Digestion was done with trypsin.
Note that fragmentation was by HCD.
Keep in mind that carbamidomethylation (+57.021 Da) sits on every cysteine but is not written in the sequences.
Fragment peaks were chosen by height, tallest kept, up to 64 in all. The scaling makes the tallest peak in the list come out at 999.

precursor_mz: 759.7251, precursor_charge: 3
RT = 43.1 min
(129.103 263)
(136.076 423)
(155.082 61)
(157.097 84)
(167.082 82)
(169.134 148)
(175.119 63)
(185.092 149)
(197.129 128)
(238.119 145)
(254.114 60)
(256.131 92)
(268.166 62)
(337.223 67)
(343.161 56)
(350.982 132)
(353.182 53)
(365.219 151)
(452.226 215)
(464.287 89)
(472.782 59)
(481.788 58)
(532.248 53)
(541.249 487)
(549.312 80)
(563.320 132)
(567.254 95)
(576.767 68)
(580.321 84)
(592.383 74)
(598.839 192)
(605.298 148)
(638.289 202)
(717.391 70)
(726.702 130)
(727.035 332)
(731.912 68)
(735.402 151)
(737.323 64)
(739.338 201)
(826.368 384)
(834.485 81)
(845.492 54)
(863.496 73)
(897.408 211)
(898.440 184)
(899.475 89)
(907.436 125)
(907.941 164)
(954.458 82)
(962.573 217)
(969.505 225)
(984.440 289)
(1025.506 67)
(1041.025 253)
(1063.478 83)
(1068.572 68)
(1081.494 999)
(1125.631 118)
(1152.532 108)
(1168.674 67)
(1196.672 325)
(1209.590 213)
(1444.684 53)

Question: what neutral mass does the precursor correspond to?
Neutral mass = 3 × (m/z − 1.00728) = 2276.153 Da.

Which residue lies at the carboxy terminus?
That is arginine (R).

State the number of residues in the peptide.
Length: 22 residues.

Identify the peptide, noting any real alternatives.
KVPPGLPSSVYAPSASTADYNR (0.99)

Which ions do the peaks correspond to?
175.119 = y1 | 452.226 = y3 | 567.254 = y4 | 638.289 = y5 | 739.338 = y6 | 826.368 = y7 | 897.408 = y8 | 984.440 = y9 | 1081.494 = y10 | 541.249 = y10 2+ | 1152.532 = y11 | 576.767 = y11 2+ | 1025.506 = y20 2+ | 592.383 = b6 | 863.496 = b9 | 962.573 = b10 | 481.788 = b10 2+ | 1125.631 = b11 | 563.320 = b11 2+ | 1196.672 = b12 | 598.839 = b12 2+ | 1063.478 = y10-H2O | 532.248 = y10-H2O 2+ | 845.492 = b9-H2O | 472.782 = b10-H2O 2+ | 717.391 = b15-H2O 2+ | 1168.674 = a12 | 155.082 = int. PG | 157.097 = int. PS-CO | 167.082 = int. PS-H2O | 169.134 = int. VP-CO | 185.092 = int. PS | 197.129 = int. VP | 238.119 = int. APS-H2O | 256.131 = int. APS | 268.166 = int. PGL | 343.161 = int. PSAS | 365.219 = int. PPGL | 605.298 = int. PSSVYA | 136.076 = imm. Y

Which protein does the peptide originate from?
Transcription factor 4 (TCF4, P15884), residues 175 to 196.

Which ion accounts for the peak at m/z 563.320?
m/z 563.320 = b11 2+; the first 11 residues (KVPPGLPSSVY), charge 2+.

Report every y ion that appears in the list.
y1, y3, y4, y5, y6, y7, y8, y9, y10, y11 and y20.

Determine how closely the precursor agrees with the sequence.
theoretical_mz=759.7218; error=+4.3 ppm.